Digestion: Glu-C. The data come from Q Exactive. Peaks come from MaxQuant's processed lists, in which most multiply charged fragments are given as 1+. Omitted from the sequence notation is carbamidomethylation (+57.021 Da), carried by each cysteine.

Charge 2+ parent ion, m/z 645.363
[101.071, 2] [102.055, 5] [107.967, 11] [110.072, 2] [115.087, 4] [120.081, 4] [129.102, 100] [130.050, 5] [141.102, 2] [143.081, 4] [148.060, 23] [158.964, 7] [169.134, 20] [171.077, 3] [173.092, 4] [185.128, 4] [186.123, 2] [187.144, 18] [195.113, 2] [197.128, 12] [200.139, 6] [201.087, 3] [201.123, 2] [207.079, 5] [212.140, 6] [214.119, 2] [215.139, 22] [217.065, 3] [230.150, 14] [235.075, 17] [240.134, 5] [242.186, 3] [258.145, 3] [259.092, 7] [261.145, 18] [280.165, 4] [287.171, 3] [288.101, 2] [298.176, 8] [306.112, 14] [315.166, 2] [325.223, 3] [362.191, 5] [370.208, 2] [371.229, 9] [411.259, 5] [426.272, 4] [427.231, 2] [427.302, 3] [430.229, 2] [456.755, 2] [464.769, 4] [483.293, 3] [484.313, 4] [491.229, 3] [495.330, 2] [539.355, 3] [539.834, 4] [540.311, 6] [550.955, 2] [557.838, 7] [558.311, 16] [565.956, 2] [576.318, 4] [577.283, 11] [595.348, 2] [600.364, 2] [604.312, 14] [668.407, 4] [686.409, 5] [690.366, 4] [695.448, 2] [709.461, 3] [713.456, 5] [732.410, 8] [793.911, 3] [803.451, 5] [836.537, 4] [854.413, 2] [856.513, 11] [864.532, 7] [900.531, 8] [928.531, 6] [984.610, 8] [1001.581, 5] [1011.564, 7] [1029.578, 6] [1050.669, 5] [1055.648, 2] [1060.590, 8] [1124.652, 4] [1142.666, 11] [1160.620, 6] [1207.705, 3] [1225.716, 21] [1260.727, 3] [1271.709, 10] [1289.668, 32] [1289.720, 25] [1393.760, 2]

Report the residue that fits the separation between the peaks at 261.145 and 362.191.
Difference 101.046, in line with threonine (T) (residue mass 101.048).

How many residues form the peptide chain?
Residues: 12.

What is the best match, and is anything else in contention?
{"M[+15.9949]SAKGIKPVTLE": "near certain"}

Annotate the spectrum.
102.06  imm E
130.05  y1-H2O+
148.06  y1+
171.08  b2-CH4SO+
207.08  a2+
217.07  b2-H2O+
235.08  b2+
261.15  y2+
280.17  internal PVT-H2O
287.17  internal SAK
288.10  b3-H2O+
298.18  internal PVT
306.11  b3+
325.22  internal KPV
362.19  y3+
370.21  b4-CH4SO+
411.26  internal PVTL
426.27  internal KPVT
427.23  b5-CH4SO+
427.30  internal KGIK
464.77  b9++
491.23  b5+
540.31  b6-CH4SO+
558.31  y5+
576.32  a6+
604.31  b6+
668.41  b7-CH4SO+
686.41  y6+
732.41  b7+
856.51  y8+
864.53  b9-CH4SO+
900.53  a9+
928.53  b9+
984.61  y9+
1001.58  a10+
1011.56  b10-H2O+
1029.58  b10+
1055.65  y10+
1124.65  b11-H2O+
1142.67  b11+
1289.72  prec+

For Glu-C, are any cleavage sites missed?
The peptide contains none.

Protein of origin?
4-trimethylaminobutyraldehyde dehydrogenase (ALDH9A1, P49189), residues 243 to 254.